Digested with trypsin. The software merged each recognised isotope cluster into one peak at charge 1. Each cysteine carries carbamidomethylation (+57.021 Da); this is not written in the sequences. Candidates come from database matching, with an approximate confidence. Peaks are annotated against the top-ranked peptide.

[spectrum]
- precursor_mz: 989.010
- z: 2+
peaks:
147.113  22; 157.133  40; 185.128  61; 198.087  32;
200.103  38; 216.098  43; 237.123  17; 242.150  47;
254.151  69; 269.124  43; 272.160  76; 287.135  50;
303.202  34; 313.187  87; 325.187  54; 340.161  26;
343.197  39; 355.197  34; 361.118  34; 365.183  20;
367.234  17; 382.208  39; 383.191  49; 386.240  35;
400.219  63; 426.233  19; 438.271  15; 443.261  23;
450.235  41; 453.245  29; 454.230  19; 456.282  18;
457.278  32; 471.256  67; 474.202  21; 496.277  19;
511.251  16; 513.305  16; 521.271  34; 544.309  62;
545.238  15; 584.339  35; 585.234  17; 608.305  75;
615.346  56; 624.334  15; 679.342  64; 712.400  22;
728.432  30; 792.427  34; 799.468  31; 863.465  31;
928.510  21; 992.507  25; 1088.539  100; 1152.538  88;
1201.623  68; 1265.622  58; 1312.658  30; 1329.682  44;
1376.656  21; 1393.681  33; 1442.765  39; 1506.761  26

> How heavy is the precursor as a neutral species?
Take the m/z, subtract 1.00728, multiply what remains by 2, and you get 1976.005 Da.

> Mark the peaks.
147.11,y1
303.20,y3
450.24,y4
521.27,y5
608.31,y6
679.34,y7
792.43,y8
863.47,y9
992.51,y10
1152.54,y11
1265.62,y12
1393.68,y13
1506.76,y14
185.13,b2
313.19,b3
400.22,b4
471.26,b5
584.34,b6
712.40,b7
386.24,y4-CH4SO
457.28,y5-CH4SO
544.31,y6-CH4SO
615.35,y7-CH4SO
728.43,y8-CH4SO
799.47,y9-CH4SO
928.51,y10-CH4SO
1088.54,y11-CH4SO
1201.62,y12-CH4SO
1329.68,y13-CH4SO
1376.66,y13-NH3
1442.77,y14-CH4SO
382.21,b4-H2O
383.19,b4-NH3
453.25,b5-H2O
454.23,b5-NH3
157.13,a2
443.26,a5
198.09,int. QS-H2O
200.10,int. AQ
216.10,int. QS
242.15,int. LQ
254.15,int. SAL-H2O
269.12,int. AQS-H2O
272.16,int. SAL
287.14,int. AQS
343.20,int. ALAS
361.12,int. CEA
474.20,int. ICEA

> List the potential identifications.
  LAQSALQICEALASAM[Oxidation]GVK	firm, 99%